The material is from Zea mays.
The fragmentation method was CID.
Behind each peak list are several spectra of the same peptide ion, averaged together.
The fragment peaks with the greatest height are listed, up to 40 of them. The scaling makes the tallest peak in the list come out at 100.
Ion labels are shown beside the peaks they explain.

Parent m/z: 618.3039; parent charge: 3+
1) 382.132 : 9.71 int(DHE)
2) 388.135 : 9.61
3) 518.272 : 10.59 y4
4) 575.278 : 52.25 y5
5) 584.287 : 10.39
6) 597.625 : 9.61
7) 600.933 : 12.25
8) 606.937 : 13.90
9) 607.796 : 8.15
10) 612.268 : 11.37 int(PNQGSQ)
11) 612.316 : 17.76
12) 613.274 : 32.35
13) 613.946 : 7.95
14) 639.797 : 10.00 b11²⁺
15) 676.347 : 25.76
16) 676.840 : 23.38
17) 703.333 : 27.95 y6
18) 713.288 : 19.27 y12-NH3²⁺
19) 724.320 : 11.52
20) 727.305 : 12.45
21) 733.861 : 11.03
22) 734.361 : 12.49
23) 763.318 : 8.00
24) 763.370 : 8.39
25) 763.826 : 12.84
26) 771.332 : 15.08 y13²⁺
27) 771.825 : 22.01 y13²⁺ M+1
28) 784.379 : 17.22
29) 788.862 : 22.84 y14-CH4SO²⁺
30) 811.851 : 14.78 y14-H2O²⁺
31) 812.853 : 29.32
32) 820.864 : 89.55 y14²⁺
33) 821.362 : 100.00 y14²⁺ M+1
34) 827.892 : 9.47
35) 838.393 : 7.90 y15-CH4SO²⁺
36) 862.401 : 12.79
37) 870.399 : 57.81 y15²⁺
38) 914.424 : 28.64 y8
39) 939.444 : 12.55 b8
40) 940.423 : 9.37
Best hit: IVVVDHEM(+15.99)PNQGSQQR (0.90)
Modifications: oxidation on M8
Elemental formula: C76H125N25O27S
Share of listed intensity explained: 61%
Bond coverage: 7 of 15
Protein: Phospholipase D alpha 1 (PLD1, Q43270)
Residues: 338-353
Taxon: Zea mays